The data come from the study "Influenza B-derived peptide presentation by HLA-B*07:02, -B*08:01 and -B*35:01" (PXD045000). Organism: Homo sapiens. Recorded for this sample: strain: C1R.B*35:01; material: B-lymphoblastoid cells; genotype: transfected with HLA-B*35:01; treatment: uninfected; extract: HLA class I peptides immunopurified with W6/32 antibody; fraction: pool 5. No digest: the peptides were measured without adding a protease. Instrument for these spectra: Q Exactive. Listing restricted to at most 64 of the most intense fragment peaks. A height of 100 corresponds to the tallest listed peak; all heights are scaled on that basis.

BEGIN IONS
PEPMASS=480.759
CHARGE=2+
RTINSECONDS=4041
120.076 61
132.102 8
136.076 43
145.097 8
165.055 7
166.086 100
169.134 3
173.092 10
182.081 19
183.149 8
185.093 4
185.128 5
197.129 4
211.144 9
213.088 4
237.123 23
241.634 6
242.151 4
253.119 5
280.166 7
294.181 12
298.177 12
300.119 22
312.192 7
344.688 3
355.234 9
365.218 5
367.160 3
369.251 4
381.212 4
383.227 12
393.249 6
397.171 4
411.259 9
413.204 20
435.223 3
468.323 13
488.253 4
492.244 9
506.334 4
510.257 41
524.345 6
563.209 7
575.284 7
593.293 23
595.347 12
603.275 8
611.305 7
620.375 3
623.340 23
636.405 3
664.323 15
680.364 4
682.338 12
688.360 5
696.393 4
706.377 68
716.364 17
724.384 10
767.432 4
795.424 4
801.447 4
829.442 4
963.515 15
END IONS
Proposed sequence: IPSPLDTAF - tentative; else IPDSPITAF - speculative
Another sequence also explains some of the peaks.
Measured neutral mass: 959.503 Da
Peak labels (first sequence): y_1+ (166.086), a_2+ (183.149), b_2+ (211.144), y_2+ (237.123), b_3-H2O+ (280.166), b_3+ (298.177), int. SPLD (413.204), int. PSPLD (510.257), a_6+ (595.347), int. PSPLDT (611.305), b_6+ (623.340), a_7+ (696.393), b_7-H2O+ (706.377), b_7+ (724.384), a_8+ (767.432), b_8+ (795.424)